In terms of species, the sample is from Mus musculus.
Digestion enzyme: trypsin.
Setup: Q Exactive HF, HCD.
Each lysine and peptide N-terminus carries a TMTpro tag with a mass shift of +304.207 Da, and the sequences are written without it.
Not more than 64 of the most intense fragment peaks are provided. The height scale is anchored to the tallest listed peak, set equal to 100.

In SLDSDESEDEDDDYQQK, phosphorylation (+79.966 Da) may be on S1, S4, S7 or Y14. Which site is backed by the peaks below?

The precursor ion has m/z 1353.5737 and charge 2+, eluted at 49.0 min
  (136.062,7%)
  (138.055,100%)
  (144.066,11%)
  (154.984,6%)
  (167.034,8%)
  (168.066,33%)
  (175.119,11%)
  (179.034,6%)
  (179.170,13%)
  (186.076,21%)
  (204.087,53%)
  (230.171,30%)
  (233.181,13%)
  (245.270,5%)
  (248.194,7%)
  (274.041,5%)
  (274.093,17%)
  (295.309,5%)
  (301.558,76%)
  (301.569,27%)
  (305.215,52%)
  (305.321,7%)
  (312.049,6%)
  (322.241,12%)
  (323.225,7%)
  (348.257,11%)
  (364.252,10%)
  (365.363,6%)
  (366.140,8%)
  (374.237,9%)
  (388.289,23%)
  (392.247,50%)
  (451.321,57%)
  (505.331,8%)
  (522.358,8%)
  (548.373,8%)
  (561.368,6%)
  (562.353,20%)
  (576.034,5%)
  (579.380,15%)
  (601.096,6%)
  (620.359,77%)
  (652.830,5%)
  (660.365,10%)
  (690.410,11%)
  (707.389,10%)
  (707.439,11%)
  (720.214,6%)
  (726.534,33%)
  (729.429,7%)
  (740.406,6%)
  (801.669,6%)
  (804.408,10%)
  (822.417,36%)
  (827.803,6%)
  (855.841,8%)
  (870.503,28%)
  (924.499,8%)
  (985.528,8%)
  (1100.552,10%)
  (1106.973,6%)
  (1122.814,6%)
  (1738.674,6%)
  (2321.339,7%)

What is seen for b4 at 707.389 and b5 at 822.417 fits S7 and does not fit S4. Fits S7, not S1: b1 at 392.247, b3 at 620.359 and b5 at 822.417. S7, not Y14, is consistent with y4 at 870.503, y5 at 985.528 and y6 at 1100.552. Site = S7; peptide = SLDSDES(ph)EDEDDDYQQK.

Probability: 0.99
Peak annotations: {"305.215": "whole tag", "364.252": "a1", "392.247": "b1", "451.321": "y1", "505.331": "b2", "561.368": "y2-H2O", "562.353": "y2-NH3", "579.380": "y2", "620.359": "b3", "690.410": "y3-NH3", "707.389": "b4", "707.439": "y3", "804.408": "b5-H2O", "822.417": "b5", "870.503": "y4", "985.528": "y5", "1100.552": "y6", "1738.674": "b13-H3PO4"}